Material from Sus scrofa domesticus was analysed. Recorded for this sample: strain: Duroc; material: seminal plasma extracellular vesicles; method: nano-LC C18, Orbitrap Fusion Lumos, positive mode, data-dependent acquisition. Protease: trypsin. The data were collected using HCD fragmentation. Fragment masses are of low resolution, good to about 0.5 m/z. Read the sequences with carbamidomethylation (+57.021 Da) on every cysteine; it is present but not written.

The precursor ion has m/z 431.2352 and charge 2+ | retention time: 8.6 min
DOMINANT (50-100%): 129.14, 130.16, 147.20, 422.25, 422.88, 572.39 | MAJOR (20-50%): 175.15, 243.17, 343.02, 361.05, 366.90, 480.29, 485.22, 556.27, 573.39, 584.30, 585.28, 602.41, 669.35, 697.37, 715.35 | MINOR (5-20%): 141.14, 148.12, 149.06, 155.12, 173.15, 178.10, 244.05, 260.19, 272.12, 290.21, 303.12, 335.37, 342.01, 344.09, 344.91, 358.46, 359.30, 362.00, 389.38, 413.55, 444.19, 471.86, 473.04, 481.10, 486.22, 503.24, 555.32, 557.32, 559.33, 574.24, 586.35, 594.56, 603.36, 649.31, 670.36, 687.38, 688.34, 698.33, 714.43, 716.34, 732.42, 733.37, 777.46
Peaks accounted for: y1-H2O 129.14; y1 147.20; y2-NH3 243.17; y2 260.19; b2-H2O 272.12; b2 290.21; y3 359.30; y6^2 366.90; precursor-H2O^2 422.25; b4-H2O 485.22; b4 503.24; y5-NH3 555.32; y5 572.39; y5 iso1 573.39; b5-H2O 584.30; b5 602.41; a6 687.38; b6-H2O 697.37; y6-H2O 714.43; b6 715.35; b6 iso1 716.34; y6 732.42
Putative IDs:
1. ECGRVIK, probability 98%
Modified residues: only the fixed ones | Monoisotopic mass: 860.4538 Da | Share of listed intensity explained: 53% | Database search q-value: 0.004 | Measured neutral mass: 860.456 Da | Peptide ends: one end was not made by the enzyme | Order not fixed by the main ion series: G3-R4